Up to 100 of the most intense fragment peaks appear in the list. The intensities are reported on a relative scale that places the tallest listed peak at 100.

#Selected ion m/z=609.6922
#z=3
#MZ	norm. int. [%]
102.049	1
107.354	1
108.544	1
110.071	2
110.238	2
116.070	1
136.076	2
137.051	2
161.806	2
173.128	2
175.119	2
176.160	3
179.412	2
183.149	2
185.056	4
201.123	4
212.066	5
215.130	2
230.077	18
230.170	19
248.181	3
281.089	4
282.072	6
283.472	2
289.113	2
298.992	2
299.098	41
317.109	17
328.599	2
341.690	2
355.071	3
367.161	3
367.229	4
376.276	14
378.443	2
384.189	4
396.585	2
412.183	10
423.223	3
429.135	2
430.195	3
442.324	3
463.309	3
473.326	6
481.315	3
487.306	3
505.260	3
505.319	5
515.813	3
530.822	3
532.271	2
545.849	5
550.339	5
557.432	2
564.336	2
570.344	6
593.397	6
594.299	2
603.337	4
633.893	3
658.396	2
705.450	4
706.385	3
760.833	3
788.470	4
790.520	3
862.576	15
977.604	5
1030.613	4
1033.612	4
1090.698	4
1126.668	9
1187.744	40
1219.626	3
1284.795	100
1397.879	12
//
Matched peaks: 1284.795 y(7)+, 299.098 b(3)-H2O+, 1187.744 y(6)+, 230.170 tag ion, 230.077 b(2)+, 317.109 b(3)+, 862.576 y(3)+, 376.276 y(1)+, 1397.879 y(8)+, 412.183 b(4)-H2O+, 212.066 b(2)-H2O+, 977.604 y(4)+, 505.319 y(2)+, 545.849 y(5)++, 201.123 internal-SI, 1090.698 y(5)+, 487.306 y(2)-H2O+, 423.223 internal-PPLD, 430.195 b(4)+, 633.893 y(7)-H2O++, 289.113 a(3)+, 173.128 internal-SI-CO
Putative peptide: DNSILPPLDK[+229.1629]EK[+229.1629]
Chance of being right: 99%
PTMs: a TMT 6/10/11-plex tag on K10 and a TMT 6/10/11-plex tag on K12; Monoisotopic mass: 1826.0555 Da; Bonds covered: 10 of 11; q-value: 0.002; From protein: Tight junction protein 1 (TJP1, O97758); Residues: 1679-1690; Protein's organism: Canis lupus; Observed mass: 1826.055 Da; Stretches of unproven order: D1-N2

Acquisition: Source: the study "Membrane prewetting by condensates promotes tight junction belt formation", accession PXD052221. The sample material stems from Canis lupus familiaris. The sample: strain: MDCK-II. Proteolytic enzyme: trypsin. The mass spectrometer was Orbitrap Fusion Lumos.